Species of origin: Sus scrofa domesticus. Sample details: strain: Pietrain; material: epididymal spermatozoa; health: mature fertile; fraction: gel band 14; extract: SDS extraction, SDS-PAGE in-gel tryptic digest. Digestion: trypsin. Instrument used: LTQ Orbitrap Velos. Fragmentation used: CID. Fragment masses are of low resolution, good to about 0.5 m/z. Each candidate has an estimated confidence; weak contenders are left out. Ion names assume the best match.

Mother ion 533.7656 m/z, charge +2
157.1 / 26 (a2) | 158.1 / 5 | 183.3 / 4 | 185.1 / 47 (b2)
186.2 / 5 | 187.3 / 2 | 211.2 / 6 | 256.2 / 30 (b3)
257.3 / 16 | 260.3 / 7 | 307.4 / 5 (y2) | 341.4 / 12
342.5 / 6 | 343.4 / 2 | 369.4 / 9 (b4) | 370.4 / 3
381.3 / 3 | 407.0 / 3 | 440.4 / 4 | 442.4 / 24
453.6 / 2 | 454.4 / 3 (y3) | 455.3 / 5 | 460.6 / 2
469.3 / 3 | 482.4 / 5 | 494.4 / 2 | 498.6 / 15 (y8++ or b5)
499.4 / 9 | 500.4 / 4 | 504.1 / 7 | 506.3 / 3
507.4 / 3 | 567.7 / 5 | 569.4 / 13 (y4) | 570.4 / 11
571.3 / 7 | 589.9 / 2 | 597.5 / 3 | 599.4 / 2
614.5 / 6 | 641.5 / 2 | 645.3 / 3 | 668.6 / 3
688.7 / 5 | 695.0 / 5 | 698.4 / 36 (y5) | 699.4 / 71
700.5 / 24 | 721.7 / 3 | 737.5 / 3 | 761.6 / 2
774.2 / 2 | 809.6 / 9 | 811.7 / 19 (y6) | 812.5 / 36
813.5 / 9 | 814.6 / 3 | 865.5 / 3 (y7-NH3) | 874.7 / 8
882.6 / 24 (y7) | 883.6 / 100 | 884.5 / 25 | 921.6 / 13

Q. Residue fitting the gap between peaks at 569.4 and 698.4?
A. Gap 129.0: glutamate (E), residue mass 129.0.

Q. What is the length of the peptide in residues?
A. 9 amino acid residues.

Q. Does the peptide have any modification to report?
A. Reportable modification: yes; carbamidomethylation on C8.

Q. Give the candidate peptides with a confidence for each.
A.
- ALAIEDFC(+57.02)K (99%)

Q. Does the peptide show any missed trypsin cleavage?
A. The peptide contains none.

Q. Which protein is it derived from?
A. Palmitoyl-protein thioesterase ABHD10, mitochondrial (A0A8D1CBL3), residues 97 to 105; the same sequence is also encoded elsewhere (other genes: 7).

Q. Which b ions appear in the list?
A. b2, b3 and b4.